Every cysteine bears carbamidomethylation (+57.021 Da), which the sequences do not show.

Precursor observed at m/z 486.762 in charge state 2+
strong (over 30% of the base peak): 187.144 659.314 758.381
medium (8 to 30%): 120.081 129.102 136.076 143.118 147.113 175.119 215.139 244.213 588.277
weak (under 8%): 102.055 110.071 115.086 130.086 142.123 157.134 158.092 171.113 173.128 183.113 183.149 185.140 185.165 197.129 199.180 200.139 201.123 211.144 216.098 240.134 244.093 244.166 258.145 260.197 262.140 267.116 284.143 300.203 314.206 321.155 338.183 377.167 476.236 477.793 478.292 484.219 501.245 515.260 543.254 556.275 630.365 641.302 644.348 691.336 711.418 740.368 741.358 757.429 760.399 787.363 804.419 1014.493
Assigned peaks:
y1 +R: 175.119
y2 +Y: 338.183
y3 +Y: 501.245
y4 +S: 588.277
y5 +A: 659.314
y6 +V: 758.381
b2 +TI: 215.139
b3 +V: 314.206
y1-NH3: 158.092
y2-NH3: 321.155
y3-NH3: 484.219
y5-H2O: 641.302
y6-H2O: 740.368
y6-NH3: 741.358
b2-H2O: 197.129
a2: 187.144
int VA-CO: 143.118
int VA: 171.113
int VAS-H2O: 240.134
int VAS: 258.145
imm(Y): 136.076
Hits: {"TIVASYYR": "almost certain"}
PTMs: none
Source protein: Rab family GTPase (EHI_127380, A0A8U0WQ04)
Location: 77-84
Neutral mass: 971.509 Da
Residues the ladder does not order: T1-I2

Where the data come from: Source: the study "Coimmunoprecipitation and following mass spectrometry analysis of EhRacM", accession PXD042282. The sample originates from Entamoeba histolytica HM-1:IMSS. Conditions of this sample: strain: HM-1:IMSS; material: trophozoites; genotype: HA-EhRacM overexpression; treatment: DSP crosslinking; medium: BIS medium; extract: anti-HA co-immunoprecipitation eluate. Enzyme: trypsin. Instrument: Orbitrap Fusion Lumos.